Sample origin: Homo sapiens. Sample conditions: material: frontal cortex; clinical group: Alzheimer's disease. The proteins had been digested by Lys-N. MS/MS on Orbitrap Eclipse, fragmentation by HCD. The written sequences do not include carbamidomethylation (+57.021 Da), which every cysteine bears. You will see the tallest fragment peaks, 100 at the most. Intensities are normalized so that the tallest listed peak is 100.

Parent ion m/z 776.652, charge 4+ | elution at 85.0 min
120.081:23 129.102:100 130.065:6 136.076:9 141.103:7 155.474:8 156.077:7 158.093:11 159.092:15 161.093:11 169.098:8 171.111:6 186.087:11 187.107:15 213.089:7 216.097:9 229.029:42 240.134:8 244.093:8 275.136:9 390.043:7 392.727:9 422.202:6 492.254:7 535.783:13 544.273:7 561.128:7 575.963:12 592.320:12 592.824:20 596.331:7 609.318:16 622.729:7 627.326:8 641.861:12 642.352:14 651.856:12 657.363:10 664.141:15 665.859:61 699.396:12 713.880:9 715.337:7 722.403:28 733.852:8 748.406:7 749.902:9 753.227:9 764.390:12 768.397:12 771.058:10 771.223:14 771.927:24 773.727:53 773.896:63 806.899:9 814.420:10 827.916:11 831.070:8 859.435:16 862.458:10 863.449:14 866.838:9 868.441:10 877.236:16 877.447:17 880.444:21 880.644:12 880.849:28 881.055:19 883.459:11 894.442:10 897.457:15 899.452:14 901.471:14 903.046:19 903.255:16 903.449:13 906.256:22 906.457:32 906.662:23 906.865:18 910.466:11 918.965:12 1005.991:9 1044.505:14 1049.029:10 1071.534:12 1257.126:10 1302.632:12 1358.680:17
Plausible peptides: {"KEAVRYINENLIVNTDELGRDCLINAA": "90%"}
Matched intensity: 15%; Cleavages seen: 8 of 26; Source protein: T-complex protein 1 subunit alpha (TCP1, P17987); Species: Homo sapiens; Stretches of unproven order: K1-N10, N14-C22
Fragment ions: 665.859 is b11^2, 722.403 is b12^2, 771.927 is b13^2, 1358.680 is b23^2, 609.318 is b10^2, 161.093 is y2, 868.441 is b22^3, 713.880 is b12-17^2, 275.136 is y3, 136.076 is Y immonium, 240.134 is b2-18, 715.337 is y13-18^2